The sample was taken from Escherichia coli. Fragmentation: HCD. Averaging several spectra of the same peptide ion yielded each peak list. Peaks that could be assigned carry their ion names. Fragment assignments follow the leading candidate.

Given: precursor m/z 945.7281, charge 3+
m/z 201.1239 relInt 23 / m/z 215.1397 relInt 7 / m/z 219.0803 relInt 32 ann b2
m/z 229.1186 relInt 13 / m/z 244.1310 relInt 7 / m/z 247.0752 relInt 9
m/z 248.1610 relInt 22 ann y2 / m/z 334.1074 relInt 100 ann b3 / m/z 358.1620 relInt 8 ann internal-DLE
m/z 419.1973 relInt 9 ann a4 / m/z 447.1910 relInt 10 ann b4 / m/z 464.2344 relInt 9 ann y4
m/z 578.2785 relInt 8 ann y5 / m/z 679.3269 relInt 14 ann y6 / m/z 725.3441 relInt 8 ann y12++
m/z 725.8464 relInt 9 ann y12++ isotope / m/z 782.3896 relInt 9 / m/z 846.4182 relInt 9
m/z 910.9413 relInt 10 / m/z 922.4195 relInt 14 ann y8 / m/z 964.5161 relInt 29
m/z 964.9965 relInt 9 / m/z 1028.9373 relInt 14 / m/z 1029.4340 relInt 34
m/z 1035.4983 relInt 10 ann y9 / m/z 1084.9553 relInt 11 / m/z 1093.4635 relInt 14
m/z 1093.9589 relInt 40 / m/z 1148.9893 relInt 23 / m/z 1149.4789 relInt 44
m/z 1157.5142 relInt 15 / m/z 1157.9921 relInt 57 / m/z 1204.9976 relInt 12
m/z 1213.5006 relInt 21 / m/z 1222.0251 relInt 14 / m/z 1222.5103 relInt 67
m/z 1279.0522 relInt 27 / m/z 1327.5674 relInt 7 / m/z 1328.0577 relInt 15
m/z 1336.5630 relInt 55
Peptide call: SMDLEQEC[Phospho]EQLREELNETNSETK
Probability: 0.90
Next best: nothing close
Mods: phosphorylation on C8 | Formula: C109H180N31O51PS2 | Theoretical neutral mass: 2834.1623 Da | Explained intensity: 30% | Protein's organism: Escherichia coli